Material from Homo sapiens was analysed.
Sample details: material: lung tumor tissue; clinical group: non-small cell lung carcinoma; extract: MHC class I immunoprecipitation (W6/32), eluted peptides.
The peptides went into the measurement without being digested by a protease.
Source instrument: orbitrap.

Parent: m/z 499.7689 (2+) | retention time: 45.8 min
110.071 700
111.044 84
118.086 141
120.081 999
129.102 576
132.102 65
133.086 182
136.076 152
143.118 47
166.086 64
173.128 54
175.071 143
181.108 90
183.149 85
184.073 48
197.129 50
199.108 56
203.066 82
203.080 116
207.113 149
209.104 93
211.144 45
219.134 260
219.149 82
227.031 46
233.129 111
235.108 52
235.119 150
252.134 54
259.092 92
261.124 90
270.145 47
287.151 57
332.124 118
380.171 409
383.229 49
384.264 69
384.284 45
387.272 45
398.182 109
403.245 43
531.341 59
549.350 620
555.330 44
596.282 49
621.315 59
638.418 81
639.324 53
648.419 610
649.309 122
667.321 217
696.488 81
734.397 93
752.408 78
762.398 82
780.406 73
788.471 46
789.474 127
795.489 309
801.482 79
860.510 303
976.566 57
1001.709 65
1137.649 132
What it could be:
  HPYPTALTV, probability 0.99
Modifications: none
Elemental formula: C47H71N11O13
Precursor error: -0.0 ppm
Cleavages seen: 6 of 8
Source protein: Transcription factor 7-like 2 (TCF7L2, Q9NQB0)
Order not shown by the fragments: H1-P2, P4-T5
Labelled peaks:
mz,ion
110.071,immonium H
380.171,b3-H2O+
219.134,y2+
667.321,b6+
136.076,immonium Y
235.119,b2+
118.086,y1+
649.309,b6-H2O+
398.182,b3+
762.398,b7-H2O+
752.408,a7+
780.406,b7+
252.134,internal PTA-H2O
639.324,a6+
383.229,internal PTAL
596.282,b5+
270.145,internal PTA